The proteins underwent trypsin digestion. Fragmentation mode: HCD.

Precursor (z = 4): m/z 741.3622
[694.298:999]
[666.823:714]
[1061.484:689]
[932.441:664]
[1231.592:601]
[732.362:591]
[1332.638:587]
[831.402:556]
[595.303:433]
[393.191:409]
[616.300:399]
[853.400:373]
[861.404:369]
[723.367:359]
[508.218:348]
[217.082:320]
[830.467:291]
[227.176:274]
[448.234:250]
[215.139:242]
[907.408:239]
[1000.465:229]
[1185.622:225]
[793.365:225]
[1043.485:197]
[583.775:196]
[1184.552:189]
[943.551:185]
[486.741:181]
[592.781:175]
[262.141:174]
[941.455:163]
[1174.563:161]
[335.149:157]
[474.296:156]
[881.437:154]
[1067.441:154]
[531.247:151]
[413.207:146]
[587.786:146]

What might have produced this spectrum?
AAC[Carbamidomethyl]QTAHIFTTVSEITGLEAEHFLC[Carbamidomethyl]R
Assignment confidence: near certain, 99%
Other possibilities: none in contention

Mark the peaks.
335.149 [y2] | 448.234 [y3] | 595.303 [y4] | 732.362 [y5] | 861.404 [y6] | 932.441 [y7] | 1061.484 [y8] | 531.247 [y8 2+] | 1174.563 [y9] | 587.786 [y9 2+] | 1231.592 [y10] | 616.300 [y10 2+] | 1332.638 [y11] | 666.823 [y11 2+] | 723.367 [y12 2+] | 831.402 [y14 2+] | 853.400 [b8] | 1000.465 [b9] | 592.781 [b11-H2O 2+] | 215.139 [int. IT] | 217.082 [int. SE]

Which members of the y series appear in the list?
y2, y3, y4, y5, y6, y7, y8, y9, y10, y11, y12 and y14.